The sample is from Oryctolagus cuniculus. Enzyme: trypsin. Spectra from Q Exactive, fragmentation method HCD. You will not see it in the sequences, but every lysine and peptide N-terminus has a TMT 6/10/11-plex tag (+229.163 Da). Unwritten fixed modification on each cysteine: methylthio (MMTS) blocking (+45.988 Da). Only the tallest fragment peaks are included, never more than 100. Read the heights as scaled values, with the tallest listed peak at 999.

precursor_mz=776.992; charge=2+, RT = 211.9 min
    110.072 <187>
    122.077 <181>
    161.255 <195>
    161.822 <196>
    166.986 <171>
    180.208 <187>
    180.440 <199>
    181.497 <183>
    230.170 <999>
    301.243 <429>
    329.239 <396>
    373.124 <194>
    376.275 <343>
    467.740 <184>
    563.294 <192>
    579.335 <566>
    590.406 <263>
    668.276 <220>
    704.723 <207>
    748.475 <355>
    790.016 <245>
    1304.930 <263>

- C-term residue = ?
  Lysine, symbol K.

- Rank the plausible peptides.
  VYSILGTTLK
Reliability: very high

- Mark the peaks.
  cleaved tag = 230.170, a1 = 301.243, b1 = 329.239, y1 = 376.275, b3 = 579.335, y3 = 590.406, y5 = 748.475